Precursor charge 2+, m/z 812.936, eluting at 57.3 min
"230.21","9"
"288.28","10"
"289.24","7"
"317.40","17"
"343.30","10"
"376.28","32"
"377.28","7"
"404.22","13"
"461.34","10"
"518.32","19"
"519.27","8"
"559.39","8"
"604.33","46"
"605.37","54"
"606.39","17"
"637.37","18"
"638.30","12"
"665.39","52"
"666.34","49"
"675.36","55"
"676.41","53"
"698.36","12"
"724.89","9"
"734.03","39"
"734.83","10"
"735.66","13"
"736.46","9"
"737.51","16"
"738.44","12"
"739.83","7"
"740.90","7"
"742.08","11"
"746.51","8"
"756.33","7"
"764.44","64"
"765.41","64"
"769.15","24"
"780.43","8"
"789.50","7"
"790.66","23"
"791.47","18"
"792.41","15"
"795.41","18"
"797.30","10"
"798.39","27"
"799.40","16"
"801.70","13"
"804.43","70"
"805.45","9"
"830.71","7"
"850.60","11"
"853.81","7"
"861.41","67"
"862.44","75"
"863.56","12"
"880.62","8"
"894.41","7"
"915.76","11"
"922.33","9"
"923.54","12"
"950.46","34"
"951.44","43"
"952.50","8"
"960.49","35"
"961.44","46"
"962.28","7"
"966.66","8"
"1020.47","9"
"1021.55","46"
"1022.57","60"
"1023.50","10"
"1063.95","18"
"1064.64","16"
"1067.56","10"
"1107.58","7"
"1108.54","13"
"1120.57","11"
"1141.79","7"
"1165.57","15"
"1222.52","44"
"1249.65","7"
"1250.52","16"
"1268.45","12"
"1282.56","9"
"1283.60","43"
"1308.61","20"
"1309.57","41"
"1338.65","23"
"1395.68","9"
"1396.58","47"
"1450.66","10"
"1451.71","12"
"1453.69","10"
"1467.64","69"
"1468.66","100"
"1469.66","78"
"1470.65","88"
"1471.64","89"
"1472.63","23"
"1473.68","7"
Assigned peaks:
861.41,y4
764.44,b6
675.36,y3
665.39,b5
1021.55,b8
604.33,y2
960.49,y5
950.46,b7
376.28,y1 or a2
1308.61,y9
518.32,b4
637.37,a5
404.22,b2
461.34,b3
519.27,b4 isotope
746.51,b6-H2O
1249.65,b9
1107.58,y6
Interpretation: (tmt)-SSGGFVWAC(nem)K(tmt) (99%)
Matched intensity: 22% | Backbone bonds with an ion: 9 of 9 | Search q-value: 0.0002 | Protein match: Isocitrate dehydrogenase [NADP], mitochondrial (Idh2, P54071) | Organism: Mus musculus | Stretches of unproven order: none

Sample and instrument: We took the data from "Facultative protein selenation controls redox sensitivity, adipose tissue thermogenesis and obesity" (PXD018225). The sample was prepared from Mus musculus. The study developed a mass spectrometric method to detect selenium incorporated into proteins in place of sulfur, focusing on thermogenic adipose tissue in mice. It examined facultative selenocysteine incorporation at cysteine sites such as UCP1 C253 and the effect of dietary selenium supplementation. Protein cleavage by trypsin. Recorded with CID fragmentation (instrument: LTQ Orbitrap Velos). Fragments were measured at unit resolution, so match them within 0.5 m/z.